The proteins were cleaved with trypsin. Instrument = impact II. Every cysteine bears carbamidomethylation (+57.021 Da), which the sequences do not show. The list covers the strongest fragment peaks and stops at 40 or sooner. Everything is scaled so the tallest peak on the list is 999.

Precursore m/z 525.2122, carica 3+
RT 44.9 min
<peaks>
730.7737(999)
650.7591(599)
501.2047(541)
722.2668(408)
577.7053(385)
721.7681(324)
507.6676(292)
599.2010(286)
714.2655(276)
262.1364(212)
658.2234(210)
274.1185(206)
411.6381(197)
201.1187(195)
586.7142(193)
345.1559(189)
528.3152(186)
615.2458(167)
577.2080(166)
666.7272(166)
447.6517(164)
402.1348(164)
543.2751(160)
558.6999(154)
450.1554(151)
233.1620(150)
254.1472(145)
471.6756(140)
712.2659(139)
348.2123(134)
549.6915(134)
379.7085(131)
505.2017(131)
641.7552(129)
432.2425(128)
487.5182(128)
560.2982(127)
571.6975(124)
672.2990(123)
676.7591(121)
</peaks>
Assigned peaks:
mz,ion
262.1364,y2 +DK
432.2425,y4 +GL
560.2982,y5 +Q
558.6999,y10++
615.2458,y11++ +L
650.7591,y12++ +A
730.7737,y13++ +C
487.5182,y13+++
274.1185,b2 +LC
345.1559,b3 +A
543.2751,y5-NH3
549.6915,y10-H2O++
641.7552,y12-H2O++
721.7681,y13-H2O++
722.2668,y13-NH3++
Likeliest peptide: LCALCAGDDQGLDK and a calcium ion in place of two protons (+37.947 Da), position not fixed by the fragments, good, 90%